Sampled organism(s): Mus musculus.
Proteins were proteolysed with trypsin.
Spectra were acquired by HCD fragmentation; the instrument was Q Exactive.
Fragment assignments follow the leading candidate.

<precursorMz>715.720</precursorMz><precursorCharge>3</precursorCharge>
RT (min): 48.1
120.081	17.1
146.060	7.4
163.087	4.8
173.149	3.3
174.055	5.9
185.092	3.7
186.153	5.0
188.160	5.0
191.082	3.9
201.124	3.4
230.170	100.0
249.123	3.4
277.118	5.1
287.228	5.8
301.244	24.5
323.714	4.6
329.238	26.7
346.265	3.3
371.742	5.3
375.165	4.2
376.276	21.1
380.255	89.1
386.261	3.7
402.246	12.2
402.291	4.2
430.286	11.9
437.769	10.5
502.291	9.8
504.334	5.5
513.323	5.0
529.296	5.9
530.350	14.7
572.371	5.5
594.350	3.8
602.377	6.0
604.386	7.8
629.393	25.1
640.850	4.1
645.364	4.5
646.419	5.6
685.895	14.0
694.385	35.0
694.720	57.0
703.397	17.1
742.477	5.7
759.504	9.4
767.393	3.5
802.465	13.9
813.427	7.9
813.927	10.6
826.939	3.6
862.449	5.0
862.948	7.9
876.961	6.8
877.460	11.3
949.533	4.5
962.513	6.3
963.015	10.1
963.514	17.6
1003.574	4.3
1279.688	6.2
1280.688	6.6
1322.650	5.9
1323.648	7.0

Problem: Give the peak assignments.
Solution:
376.276: y1 +K(tmt)
646.419: y4 +GGR
323.714: y4 2+
759.504: y5 +I
380.255: y5 2+
437.769: y6 2+ +D
1003.574: y7 +E
502.291: y7 2+
1279.688: y9 +FE
329.238: b1 +(tmt)-V
430.286: b2 +T
767.393: b4 +M(ox)W(kyn)
572.371: y3-NH3
629.393: y4-NH3
742.477: y5-NH3
371.742: y5-NH3 2+
513.323: b3-CH4SO
703.397: b4-CH4SO
802.465: b5-CH4SO
949.533: b6-CH4SO
1322.650: b9-CH4SO
301.244: a1
402.291: a2
694.385: prec-CH4SO 3+
120.081: imm F
230.170: cleaved tag
694.720: prec-CH4SO 3+ isotope
1280.688: y9 isotope
1323.648: b9-CH4SO isotope

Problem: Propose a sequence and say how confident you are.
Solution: (tmt)-VTM(ox)W(kyn)VFEEDIGGRK(tmt)
Posterior probability: 90%

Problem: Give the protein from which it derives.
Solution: Glycerol-3-phosphate dehydrogenase [NAD(+)], cytoplasmic (Gpd1, P13707), residues 36 to 49.

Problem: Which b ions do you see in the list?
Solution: b1, b2 and b4.

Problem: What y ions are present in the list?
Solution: y1, y4, y5, y6, y7 and y9.

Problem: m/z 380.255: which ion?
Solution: m/z 380.255: y5 2+, the last 5 residues (IGGRK), charge 2+.